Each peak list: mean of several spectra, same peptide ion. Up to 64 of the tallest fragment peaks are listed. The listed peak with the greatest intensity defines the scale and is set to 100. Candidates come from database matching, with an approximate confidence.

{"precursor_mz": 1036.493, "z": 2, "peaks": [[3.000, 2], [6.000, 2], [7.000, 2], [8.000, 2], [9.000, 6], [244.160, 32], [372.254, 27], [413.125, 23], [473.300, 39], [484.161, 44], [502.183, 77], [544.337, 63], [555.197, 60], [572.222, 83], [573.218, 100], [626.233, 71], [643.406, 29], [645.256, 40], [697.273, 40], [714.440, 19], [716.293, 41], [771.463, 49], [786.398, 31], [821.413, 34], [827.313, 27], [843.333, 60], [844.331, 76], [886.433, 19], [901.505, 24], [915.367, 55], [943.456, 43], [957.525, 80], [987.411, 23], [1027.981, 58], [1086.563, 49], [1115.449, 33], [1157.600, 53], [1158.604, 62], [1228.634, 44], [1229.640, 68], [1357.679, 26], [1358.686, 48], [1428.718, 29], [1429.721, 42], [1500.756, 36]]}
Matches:
1. ADN[Deamidated]EAAAAEAAEGEGAVATKPK [confident, 99%]
Modifications: deamidation on N3; Share of listed intensity explained: 68%
Annotated peaks:
y2+	244.160
y3+	372.254
b4-H2O+	413.125
y4+	473.300
b5-H2O+	484.161
y5+	544.337
b6-H2O+	555.197
b6+	573.218
b7-H2O+	626.233
y6+	643.406
b8-H2O+	697.273
y7+	714.440
y8+	771.463
y18++	821.413
b9+	844.331
b10+	915.367
y20++	943.456
y10+	957.525
precursor-NH3++	1027.981
y11+	1086.563
b12+	1115.449
y12+	1157.600
y12+ iso1	1158.604
y13+	1228.634
y14+	1357.679
y15+	1428.718
y15+ iso1	1429.721

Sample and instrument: The sample was obtained from Zea mays. Frag. method: CID.